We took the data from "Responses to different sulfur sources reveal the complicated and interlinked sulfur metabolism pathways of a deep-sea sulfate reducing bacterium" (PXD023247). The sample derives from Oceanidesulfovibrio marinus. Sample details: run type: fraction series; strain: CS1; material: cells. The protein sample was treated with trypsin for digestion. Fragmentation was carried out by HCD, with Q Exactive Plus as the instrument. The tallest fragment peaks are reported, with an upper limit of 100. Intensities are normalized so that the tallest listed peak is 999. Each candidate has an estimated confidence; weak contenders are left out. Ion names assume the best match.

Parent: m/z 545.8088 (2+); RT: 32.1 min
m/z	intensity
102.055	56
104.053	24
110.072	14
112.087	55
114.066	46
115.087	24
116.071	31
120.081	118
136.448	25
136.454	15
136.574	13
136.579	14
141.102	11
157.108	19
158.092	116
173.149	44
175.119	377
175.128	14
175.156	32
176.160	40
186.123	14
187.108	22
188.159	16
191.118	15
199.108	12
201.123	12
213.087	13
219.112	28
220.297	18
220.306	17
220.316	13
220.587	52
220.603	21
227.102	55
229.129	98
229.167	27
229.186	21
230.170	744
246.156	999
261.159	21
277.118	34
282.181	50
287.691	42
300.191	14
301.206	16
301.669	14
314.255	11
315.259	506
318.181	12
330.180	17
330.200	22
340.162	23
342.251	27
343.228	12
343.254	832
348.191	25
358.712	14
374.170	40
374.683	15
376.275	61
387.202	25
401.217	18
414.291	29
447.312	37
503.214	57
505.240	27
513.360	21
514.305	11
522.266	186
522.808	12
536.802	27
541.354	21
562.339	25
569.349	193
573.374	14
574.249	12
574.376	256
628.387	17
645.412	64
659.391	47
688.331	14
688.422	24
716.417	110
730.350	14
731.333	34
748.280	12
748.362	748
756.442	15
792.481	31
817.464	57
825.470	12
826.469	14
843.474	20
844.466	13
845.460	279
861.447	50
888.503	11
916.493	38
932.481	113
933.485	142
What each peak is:
| m/z | ion |
|---|---|
| 102.055 | immonium E |
| 112.087 | immonium R-NH3 |
| 120.081 | immonium F |
| 157.108 | y1-H2O |
| 158.092 | y1-NH3 |
| 175.119 | y1 |
| 199.108 | internal-PE-CO |
| 227.102 | internal-PE |
| 229.129 | y2-NH3 |
| 230.170 | intact tag |
| 246.156 | y2 |
| 277.118 | internal-EF |
| 315.259 | a1 |
| 343.254 | b1 |
| 374.170 | internal-PEF |
| 374.683 | y6 2+ |
| 503.214 | internal-PEFE |
| 505.240 | y4-NH3 |
| 522.266 | y4 |
| 536.802 | parent-H2O 2+ |
| 541.354 | a3 |
| 569.349 | b3 |
| 574.249 | internal-PEFEA |
| 688.422 | a4 |
| 716.417 | b4 |
| 730.350 | y6-H2O |
| 731.333 | y6-NH3 |
| 748.362 | y6 |
| 817.464 | a5 |
| 845.460 | b5 |
| 888.503 | a6 |
| 916.493 | b6 |
Possible sequences:
- (tmt)-IPEFEAR (fairly confident)
Mods: a TMT 6/10/11-plex tag on the N-terminus
Elemental formula: C47[13C]4H80N11[15N]O14
Error: +0.8 ppm
Share of listed intensity explained: 74%
Cleavages seen: 5 of 6
Residues whose order the peaks leave open: P2-E3